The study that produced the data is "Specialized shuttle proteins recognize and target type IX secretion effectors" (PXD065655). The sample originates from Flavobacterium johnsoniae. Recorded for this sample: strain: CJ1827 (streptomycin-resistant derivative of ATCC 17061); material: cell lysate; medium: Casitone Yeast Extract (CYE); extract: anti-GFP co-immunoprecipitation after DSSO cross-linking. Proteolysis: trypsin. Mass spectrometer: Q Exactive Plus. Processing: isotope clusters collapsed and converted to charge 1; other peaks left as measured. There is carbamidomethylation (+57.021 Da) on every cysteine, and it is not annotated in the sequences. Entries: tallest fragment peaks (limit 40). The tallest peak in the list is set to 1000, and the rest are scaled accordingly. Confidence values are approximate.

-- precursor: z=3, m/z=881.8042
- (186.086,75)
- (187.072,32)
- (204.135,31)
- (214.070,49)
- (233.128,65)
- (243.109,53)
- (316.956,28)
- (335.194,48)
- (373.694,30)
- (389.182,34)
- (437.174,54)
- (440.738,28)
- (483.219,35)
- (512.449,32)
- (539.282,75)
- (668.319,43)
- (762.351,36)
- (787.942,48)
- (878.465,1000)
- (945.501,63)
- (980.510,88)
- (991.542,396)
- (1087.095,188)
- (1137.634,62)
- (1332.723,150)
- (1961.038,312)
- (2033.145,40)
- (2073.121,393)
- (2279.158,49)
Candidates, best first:
- ANGQTVLAEGEKINQVLPLEGFSTK, very likely, 90%
Elemental formula: C116H191N31O39
Precursor mass error: -0.3 ppm
Bonds covered: 10 of 24
Protein match: Peptidase M1 membrane alanine aminopeptidase domain-containing protein (SAMN05444388_101130, A0A1M5FVS1)
Taxon: Flavobacterium johnsoniae
Peaks accounted for: 186.086 b2, 187.072 internal-EG, 243.109 b3, 335.194 y3, 539.282 y5, 668.319 y6, 878.465 y8, 980.510 y18^2, 991.542 y9, 1332.723 y12, 2073.121 y19